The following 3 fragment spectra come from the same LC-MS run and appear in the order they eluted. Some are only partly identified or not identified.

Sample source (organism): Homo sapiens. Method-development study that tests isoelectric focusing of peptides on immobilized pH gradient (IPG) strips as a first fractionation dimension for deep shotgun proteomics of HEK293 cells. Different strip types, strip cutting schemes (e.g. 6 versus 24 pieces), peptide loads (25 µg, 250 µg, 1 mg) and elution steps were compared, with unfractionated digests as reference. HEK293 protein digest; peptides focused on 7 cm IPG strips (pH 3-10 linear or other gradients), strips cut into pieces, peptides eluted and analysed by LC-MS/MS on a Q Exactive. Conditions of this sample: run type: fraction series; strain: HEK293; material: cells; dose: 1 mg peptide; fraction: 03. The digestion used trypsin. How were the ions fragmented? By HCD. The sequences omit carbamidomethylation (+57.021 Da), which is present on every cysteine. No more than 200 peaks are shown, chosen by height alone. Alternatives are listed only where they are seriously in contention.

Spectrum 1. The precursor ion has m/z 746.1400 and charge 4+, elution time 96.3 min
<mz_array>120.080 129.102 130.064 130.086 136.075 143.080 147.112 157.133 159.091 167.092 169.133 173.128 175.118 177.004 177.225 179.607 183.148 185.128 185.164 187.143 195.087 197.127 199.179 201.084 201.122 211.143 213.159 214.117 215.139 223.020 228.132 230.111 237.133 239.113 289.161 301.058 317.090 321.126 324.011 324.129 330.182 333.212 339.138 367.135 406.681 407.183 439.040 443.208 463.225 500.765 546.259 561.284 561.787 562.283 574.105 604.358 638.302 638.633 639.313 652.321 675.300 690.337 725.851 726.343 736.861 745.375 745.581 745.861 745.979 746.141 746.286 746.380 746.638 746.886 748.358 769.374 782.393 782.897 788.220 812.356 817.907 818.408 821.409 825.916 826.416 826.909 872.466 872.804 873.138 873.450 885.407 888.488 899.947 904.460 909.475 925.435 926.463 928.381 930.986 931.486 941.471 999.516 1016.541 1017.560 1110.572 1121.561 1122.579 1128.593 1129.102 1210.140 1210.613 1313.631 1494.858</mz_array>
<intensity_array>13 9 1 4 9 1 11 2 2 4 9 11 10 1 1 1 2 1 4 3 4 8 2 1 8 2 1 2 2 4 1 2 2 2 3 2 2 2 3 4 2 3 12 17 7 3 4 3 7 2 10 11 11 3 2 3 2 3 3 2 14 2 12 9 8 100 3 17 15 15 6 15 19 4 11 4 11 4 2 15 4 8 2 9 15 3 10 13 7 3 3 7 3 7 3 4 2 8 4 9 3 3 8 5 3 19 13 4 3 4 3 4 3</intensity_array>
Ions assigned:
1121.561  y10
367.135  b3
812.356  y7
826.416  b14^2+ iso1
675.300  y6
872.804  y23^3+ iso1
339.138  a3
561.284  y10^2+
561.787  y10^2+ iso1
872.466  y23^3+
546.259  y5
175.118  y1
136.075  immonium Y
825.916  b14^2+
931.486  b16^2+ iso1
463.225  y8^2+
873.138  y23^3+ iso2
406.681  y7^2+
930.986  b16^2+
925.435  y8
324.129  internal-HEG
1210.140  y21^2+
769.374  b13^2+
562.283  y10^2+ iso2
289.161  y2
407.183  y7^2+ iso1
Candidate: (carb)-EGHPVYPQLRPGYIPIPVLHEGAENR (0.90)
Precursor mass error: +0.0 ppm | Bonds covered: 11 of 25

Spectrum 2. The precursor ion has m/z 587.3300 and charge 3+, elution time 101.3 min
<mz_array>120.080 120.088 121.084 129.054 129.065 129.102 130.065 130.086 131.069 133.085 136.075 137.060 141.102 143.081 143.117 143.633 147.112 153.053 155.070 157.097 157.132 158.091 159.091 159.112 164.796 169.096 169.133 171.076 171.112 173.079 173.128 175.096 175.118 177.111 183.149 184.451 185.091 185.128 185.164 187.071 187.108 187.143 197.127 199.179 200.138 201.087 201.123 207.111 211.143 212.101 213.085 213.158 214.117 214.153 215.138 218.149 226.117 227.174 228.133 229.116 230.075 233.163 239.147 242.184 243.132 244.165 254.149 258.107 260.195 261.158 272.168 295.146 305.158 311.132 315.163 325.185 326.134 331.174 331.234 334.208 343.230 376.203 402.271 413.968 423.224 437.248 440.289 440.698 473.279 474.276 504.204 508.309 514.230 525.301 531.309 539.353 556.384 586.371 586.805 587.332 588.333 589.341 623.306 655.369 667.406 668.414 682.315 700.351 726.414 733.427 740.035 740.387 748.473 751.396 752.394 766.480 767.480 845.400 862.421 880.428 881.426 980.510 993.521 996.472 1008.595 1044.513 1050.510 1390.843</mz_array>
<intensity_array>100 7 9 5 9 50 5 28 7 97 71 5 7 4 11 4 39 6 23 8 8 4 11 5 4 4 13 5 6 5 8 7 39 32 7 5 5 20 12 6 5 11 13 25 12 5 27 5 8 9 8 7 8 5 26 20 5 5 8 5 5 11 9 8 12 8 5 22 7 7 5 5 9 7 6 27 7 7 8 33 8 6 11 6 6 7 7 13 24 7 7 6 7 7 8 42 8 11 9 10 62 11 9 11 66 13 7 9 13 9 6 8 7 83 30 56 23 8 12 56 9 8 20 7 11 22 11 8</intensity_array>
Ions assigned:
751.396  y7
136.075  immonium Y
667.406  b6
766.480  b7
880.428  y8
129.102  y1-H2O
539.353  b5
147.112  y1
334.208  b6^2+
752.394  y7 iso1
130.086  y1-NH3
201.123  y2-NH3
325.185  internal-PVQ
767.480  b7 iso1
258.107  internal-GEA
218.149  y2
993.521  y9
668.414  b6 iso1
200.138  y2-H2O
862.421  y8-H2O
402.271  y4
1008.595  b9
881.426  y8 iso1
242.184  b2
331.234  y3
343.230  b3
531.309  y5
440.289  b4
748.473  b7-H2O
376.203  y7^2+
Candidate: KLTPVQVLEYGEAIAK picked at isotope +1 (0.90)
Bonds covered: 13 of 15

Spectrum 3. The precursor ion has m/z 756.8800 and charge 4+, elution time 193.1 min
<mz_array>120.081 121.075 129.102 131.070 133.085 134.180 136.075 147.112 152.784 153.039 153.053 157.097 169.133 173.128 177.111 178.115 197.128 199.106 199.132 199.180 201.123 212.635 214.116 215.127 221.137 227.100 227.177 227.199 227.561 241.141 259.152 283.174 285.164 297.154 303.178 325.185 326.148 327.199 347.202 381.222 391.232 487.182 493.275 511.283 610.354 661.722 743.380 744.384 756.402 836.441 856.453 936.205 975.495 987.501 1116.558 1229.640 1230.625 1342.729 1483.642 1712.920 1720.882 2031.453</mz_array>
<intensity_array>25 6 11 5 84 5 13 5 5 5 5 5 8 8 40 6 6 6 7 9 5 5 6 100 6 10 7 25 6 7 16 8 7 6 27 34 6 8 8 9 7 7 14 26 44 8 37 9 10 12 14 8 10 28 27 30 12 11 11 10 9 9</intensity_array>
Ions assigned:
610.354  b6
743.380  y6
325.185  b3
1229.640  y10
987.501  y8
1116.558  y9
511.283  b5
120.081  immonium F
856.453  y7
493.275  b5-H2O
836.441  b8
129.102  y1-H2O
1342.729  y11
744.384  y6 iso1
381.222  y3
169.133  a2
487.182  internal-PEME
197.128  b2
147.112  y1
Candidate: PVQSVVPEMEESGAQLLLEMLTFNPHK picked at isotope +1 (0.60); or PVQSVVPEMEESGAQ(deam)LLLEMLTFNPHK (0.30)
The 1 Da shift has two readings: isotope or deamidation.